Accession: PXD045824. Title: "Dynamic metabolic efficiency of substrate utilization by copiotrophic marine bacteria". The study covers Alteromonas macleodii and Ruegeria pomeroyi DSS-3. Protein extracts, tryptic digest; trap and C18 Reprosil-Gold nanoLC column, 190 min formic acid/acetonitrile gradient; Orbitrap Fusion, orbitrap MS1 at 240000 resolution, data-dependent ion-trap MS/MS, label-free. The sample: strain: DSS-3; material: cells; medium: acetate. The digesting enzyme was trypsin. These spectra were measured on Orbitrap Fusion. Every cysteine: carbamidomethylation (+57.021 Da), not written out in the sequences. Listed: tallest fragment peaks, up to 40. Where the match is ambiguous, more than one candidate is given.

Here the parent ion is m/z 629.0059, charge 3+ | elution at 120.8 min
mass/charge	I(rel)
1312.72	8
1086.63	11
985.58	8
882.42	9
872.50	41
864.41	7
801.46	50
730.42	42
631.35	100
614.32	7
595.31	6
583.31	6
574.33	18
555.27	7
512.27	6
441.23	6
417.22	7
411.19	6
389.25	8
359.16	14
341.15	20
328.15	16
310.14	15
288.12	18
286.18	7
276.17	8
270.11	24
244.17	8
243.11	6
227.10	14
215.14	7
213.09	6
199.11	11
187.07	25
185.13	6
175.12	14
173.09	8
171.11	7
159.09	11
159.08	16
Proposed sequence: GETAITPETLAAVGNALTR
Chance of being right: 99%
Modifications: none; Calculated monoisotopic mass: 1883.9953 Da; Backbone bonds with an ion: 14 of 18; Protein's organism: Ruegeria pomeroyi; Stretches of unproven order: G1-E2, I5-T6, P7-E8, N15-A16
Peaks accounted for: a2 = 159.08, int(AV) = 171.11, int(TA) = 173.09, y1 = 175.12, int(AI) = 185.13, b2 = 187.07, int(TP) = 199.11, int(IT) = 215.14, int(PE) = 227.10, int(GNA) = 243.11, b3-18 = 270.11, y2 = 276.17, int(TAI) = 286.18, b3 = 288.12, int(TPE-18) = 310.14, int(TPE) = 328.15, b4-18 = 341.15, b4 = 359.16, y3 = 389.25, int(ITPE) = 441.23, int(PETLA) = 512.27, b6-18 = 555.27, y5 = 574.33, int(PETLAA) = 583.31, y6-17 = 614.32, y6 = 631.35, y7 = 730.42, y8 = 801.46, y9 = 872.50, b9-18 = 882.42, y10 = 985.58, y11 = 1086.63, y13 = 1312.72